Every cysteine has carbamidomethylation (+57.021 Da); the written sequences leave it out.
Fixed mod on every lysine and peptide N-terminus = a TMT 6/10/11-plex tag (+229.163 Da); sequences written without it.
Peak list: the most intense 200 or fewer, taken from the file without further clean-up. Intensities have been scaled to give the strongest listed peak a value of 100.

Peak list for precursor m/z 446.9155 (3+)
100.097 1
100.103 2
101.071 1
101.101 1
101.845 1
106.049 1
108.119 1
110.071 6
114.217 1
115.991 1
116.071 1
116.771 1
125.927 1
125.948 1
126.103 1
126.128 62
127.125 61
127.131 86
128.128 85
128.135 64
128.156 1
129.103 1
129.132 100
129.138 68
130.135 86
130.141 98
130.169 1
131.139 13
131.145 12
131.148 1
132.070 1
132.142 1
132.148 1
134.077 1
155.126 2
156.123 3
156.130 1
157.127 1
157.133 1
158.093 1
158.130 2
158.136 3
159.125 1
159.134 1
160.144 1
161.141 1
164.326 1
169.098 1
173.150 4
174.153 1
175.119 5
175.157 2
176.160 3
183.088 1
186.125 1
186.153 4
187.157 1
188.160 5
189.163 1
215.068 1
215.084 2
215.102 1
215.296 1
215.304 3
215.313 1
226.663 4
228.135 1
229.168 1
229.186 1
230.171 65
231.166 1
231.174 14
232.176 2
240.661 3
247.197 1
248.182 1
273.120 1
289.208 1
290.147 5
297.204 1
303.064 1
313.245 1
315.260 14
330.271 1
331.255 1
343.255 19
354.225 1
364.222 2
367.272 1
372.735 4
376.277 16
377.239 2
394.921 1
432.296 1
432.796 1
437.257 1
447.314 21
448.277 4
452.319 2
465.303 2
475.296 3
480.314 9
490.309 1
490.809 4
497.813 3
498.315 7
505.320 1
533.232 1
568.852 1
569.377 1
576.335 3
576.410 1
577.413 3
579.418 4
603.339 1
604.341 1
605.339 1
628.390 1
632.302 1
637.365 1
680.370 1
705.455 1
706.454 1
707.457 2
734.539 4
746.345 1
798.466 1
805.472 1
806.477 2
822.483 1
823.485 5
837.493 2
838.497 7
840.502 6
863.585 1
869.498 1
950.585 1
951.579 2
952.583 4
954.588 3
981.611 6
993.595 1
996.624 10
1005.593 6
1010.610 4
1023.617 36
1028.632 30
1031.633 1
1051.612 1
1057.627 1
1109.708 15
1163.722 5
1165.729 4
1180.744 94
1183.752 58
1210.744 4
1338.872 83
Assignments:
m/z 175.119: y1
m/z 290.147: y2
m/z 533.232: y4
m/z 632.302: y5
m/z 746.345: y6
m/z 343.255: b1
m/z 480.314: b2
m/z 240.661: b2++
m/z 297.204: b3++
m/z 354.225: b4++
m/z 158.093: y1-NH3
m/z 273.120: y2-NH3
m/z 315.260: a1
m/z 452.319: a2
m/z 101.071: Q immonium
m/z 110.071: H immonium
m/z 230.171: tag ion
m/z 126.128: tag reporter
m/z 127.125: tag reporter
m/z 127.131: tag reporter
m/z 128.128: tag reporter
m/z 128.135: tag reporter
m/z 129.132: tag reporter
m/z 129.138: tag reporter
m/z 130.135: tag reporter
m/z 130.141: tag reporter
m/z 131.139: tag reporter
m/z 131.145: tag reporter
m/z 131.148: tag reporter
m/z 231.174: tag ion 13C
m/z 232.176: tag ion 13C2
Proposed sequence: LHLNVQDDR
Assignment confidence: fairly confident
Not ruled out: none
PTMs: only the fixed ones
Elemental formula: C54[13C]4H96N17[15N]O18
Theoretical neutral mass: 1337.7255 Da
Precursor mass error: -0.6 ppm
Share of listed intensity explained: 61%
Backbone bonds with an ion: 7 of 8
Source protein: Ubinuclein-2 (UBN2, Q6ZU65)
Residues: 527-535
Taxon: Homo sapiens

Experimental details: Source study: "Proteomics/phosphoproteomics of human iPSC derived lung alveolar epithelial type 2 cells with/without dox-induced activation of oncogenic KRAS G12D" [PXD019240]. The specimen is from Homo sapiens. Experimental condition: strain: iPSC line with NKX2-1 GFP and SFTPC tdTomato reporters; material: iPSC-derived alveolar epithelial type 2 cells; genotype: doxycycline-inducible KRAS G12D in AAVS1; extract: whole proteome; tmt mix: doxycycline vs vehicle. Enzymatic digestion was performed using trypsin. These spectra were measured on Q Exactive HF-X. Multiply charged fragments may be listed at their singly charged m/z, since the data were charge-deconvoluted.